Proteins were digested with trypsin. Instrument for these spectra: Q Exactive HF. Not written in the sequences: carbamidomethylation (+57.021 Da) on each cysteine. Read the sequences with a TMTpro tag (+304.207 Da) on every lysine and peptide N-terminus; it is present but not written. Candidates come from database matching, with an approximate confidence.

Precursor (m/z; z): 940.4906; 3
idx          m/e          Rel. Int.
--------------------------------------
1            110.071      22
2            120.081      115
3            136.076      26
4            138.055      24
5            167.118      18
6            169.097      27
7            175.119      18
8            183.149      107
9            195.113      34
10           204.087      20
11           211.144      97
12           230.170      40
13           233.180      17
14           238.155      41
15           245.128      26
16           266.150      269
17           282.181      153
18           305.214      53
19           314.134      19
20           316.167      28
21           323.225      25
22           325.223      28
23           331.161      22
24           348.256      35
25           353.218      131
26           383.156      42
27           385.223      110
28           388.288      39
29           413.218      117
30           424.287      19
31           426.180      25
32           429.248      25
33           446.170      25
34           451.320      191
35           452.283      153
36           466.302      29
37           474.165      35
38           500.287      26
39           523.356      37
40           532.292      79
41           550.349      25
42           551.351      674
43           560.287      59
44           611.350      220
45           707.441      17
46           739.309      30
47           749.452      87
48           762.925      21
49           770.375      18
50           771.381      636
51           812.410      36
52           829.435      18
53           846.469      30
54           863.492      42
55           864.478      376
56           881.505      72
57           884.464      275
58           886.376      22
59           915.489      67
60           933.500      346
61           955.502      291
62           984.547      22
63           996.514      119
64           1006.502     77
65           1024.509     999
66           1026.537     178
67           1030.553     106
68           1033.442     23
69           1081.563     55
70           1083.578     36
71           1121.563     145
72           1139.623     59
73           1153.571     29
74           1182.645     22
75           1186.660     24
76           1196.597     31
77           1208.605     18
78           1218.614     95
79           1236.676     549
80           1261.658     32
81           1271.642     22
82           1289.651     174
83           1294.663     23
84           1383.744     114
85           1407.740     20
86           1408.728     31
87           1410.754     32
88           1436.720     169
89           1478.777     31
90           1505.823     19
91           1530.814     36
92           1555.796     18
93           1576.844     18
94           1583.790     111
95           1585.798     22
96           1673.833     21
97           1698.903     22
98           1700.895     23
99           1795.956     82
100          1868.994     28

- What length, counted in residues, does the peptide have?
  Residue count: 19.

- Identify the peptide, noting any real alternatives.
  FVPTDCPPAFFPLAAICCK [0.99]

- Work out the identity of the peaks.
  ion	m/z
y1	451.320
y2	611.350
y3	771.381
y4	884.464
y5	955.502
y6	1026.537
y7	1139.623
y8	1236.676
y9	1383.744
y10	1530.814
y12	1698.903
y13	1795.956
b1	452.283
b2	551.351
b4	749.452
b5	864.478
b6	1024.509
b7	1121.563
b8	1218.614
b9	1289.651
b10	1436.720
b11	1583.790
b5-H2O	846.469
b6-H2O	1006.502
b9-H2O	1271.642
a1	424.287
a2	523.356
a6	996.514
a9	1261.658
a10	1408.728
a11	1555.796
int(PP-CO)	167.118
int(PA)	169.097
int(PL-CO)	183.149
int(PP)	195.113
int(PL)	211.144
int(FP)	245.128
int(PPA)	266.150
int(PLA)	282.181
int(PTD)	314.134
int(PAF)	316.167
int(PLAA)	353.218
int(PPAF)	413.218
int(CPPA)	426.180
int(FPLA)	429.248
int(PLAAI)	466.302
int(PTDC)	474.165
int(PPAFF)	560.287
imm. F	120.081
tag ion	305.214

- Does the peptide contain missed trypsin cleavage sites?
  The peptide contains none.

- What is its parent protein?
  LIM domain kinase 2 (Limk2, P53670), residues 567 to 585.

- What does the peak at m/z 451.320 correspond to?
  mz=451.320; ion=y1; description=the last residue (K), charge 1+

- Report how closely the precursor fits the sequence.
  Expected m/z 940.4908; deviation -0.2 ppm.